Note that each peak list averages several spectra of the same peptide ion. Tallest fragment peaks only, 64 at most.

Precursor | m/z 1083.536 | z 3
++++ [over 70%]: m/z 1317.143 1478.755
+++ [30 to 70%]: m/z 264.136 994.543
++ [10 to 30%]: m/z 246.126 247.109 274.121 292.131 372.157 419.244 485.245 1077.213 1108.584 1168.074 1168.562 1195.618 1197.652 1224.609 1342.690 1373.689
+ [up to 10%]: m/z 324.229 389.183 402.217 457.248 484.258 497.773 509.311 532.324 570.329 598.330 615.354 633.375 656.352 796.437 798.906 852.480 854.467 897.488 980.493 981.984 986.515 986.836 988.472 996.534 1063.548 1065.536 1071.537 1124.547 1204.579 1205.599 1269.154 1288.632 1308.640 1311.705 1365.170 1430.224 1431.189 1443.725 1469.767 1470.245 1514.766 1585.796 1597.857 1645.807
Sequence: Q(+0.98)YPLIGQLSTTREDMATFSNPTYTLPFR
Estimated probability: 98%
Elemental formula: C146H222N36O46S; Intensity explained: 62%; Protein's organism: Escherichia coli
Marked peaks: 419.244 y3 +PFR | 532.324 y4 +L | 633.375 y5 +T | 796.437 y6 +Y | 897.488 y7 +T | 994.543 y8 +P | 497.773 y8 2+ | 1108.584 y9 +N | 1195.618 y10 +S | 1342.690 y11 +F | 1443.725 y12 +T | 1514.766 y13 +A | 1645.807 y14 +M | 1124.547 y19 2+ | 1168.074 y20 2+ +S | 1224.609 y21 2+ +L | 1288.632 y22 2+ +Q | 1317.143 y23 2+ +G | 1373.689 y24 2+ +I | 1430.224 y25 2+ +L | 1478.755 y26 2+ +P | 1308.640 b23 2+ | 402.217 y3-NH3 | 615.354 y5-H2O | 1365.170 y24-NH3 2+ | 1469.767 y26-H2O 2+ | 1470.245 y26-NH3 2+ | 372.157 b3-H2O | 485.245 b4-H2O | 1585.796 b14-H2O | 324.229 int. PLI | 509.311 int. PLIGQ | 1168.562 y20 2+ isotope

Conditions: Sample from Escherichia coli. The technique used to fragment the peptides was HCD.